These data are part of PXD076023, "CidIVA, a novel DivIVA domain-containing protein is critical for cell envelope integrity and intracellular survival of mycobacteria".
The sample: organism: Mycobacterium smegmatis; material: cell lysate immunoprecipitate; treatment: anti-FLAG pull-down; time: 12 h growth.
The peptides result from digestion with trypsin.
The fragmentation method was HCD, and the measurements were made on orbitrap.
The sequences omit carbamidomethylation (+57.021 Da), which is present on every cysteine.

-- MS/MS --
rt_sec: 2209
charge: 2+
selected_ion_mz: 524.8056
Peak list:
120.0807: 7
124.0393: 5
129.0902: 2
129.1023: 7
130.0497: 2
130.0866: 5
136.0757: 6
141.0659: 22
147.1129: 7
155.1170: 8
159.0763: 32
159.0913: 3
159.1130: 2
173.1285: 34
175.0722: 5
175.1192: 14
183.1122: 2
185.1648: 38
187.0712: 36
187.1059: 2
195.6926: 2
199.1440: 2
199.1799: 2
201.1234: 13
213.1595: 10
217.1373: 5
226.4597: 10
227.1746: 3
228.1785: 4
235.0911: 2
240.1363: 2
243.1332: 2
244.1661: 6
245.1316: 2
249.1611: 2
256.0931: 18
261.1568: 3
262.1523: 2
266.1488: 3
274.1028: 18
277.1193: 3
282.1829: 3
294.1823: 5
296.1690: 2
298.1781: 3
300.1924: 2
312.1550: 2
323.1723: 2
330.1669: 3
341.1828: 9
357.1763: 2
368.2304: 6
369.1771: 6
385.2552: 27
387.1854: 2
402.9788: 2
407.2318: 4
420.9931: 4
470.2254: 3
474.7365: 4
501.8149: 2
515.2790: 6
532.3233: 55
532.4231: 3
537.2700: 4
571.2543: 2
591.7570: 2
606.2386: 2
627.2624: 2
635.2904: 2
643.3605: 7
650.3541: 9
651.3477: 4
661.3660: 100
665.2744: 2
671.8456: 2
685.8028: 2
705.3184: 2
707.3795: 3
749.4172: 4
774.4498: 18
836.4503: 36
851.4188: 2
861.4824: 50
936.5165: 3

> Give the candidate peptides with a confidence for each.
{"LVSVINEFK": 0.99}

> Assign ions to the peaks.
120.0807: immonium F; 129.1023: y(1)-H2O+; 130.0866: y(1)-NH3+; 147.1129: y(1)+; 185.1648: a(2)+; 213.1595: b(2)+; 282.1829: b(3)-H2O+; 294.1823: y(2)+; 300.1924: b(3)+; 537.2700: y(4)+; 650.3541: y(5)+; 749.4172: y(6)+; 836.4503: y(7)+

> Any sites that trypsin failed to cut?
The peptide contains none.